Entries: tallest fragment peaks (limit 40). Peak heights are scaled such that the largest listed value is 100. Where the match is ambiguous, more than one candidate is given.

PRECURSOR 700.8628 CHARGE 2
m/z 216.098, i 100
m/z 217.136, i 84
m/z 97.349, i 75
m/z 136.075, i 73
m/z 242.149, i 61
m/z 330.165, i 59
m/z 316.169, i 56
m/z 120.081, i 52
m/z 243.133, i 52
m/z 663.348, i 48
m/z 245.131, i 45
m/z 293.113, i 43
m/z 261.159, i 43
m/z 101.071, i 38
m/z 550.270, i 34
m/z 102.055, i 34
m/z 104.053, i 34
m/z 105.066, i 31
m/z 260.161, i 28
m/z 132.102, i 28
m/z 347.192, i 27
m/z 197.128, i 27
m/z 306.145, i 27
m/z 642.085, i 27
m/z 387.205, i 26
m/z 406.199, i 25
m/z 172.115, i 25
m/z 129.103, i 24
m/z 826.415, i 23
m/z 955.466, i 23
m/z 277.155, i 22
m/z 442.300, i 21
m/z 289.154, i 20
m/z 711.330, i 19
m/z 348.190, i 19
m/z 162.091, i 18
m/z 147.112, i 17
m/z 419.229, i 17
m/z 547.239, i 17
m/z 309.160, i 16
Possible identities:
* MLAAYLYEVSQL: 99%
Modified residues: none | Calculated mass: 1399.7057 Da | Mass error: +3.8 ppm | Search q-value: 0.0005 | Protein's organism: Canis lupus | Observed mass: 1399.711 Da | Residues the ladder does not order: M1-L2
Interpreted peaks:
m/z 216.098, i 100, id int SQ
m/z 217.136, i 84, id a2
m/z 97.349, i 75, id ?
m/z 136.075, i 73, id immonium Y
m/z 242.149, i 61, id y2-H2O
m/z 330.165, i 59, id y3-NH3
m/z 316.169, i 56, id b3
m/z 120.081, i 52, id ?
m/z 243.133, i 52, id y2-NH3
m/z 663.348, i 48, id b6
m/z 245.131, i 45, id b2
m/z 293.113, i 43, id int YE
m/z 261.159, i 43, id ?
m/z 101.071, i 38, id immonium Q
m/z 550.270, i 34, id b5
m/z 102.055, i 34, id immonium E
m/z 104.053, i 34, id immonium M
m/z 105.066, i 31, id ?
m/z 260.161, i 28, id y2
m/z 132.102, i 28, id y1
m/z 347.192, i 27, id y3
m/z 197.128, i 27, id ?
m/z 306.145, i 27, id int AAY
m/z 642.085, i 27, id ?
m/z 387.205, i 26, id b4
m/z 406.199, i 25, id int LYE
m/z 172.115, i 25, id ?
m/z 129.103, i 24, id ?
m/z 826.415, i 23, id b7
m/z 955.466, i 23, id b8
m/z 277.155, i 22, id int YL
m/z 442.300, i 21, id ?
m/z 289.154, i 20, id ?
m/z 711.330, i 19, id ?
m/z 348.190, i 19, id int AYL
m/z 162.091, i 18, id ?
m/z 147.112, i 17, id ?
m/z 419.229, i 17, id int LAAY
m/z 547.239, i 17, id ?
m/z 309.160, i 16, id ?

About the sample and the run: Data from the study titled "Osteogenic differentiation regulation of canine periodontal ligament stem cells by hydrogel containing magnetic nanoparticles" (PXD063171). Material from Canis lupus lupus was analysed. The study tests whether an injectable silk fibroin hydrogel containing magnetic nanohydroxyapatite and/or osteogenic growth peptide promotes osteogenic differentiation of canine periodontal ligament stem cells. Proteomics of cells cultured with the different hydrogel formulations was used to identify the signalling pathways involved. Protease: trypsin. Spectra from Q Exactive.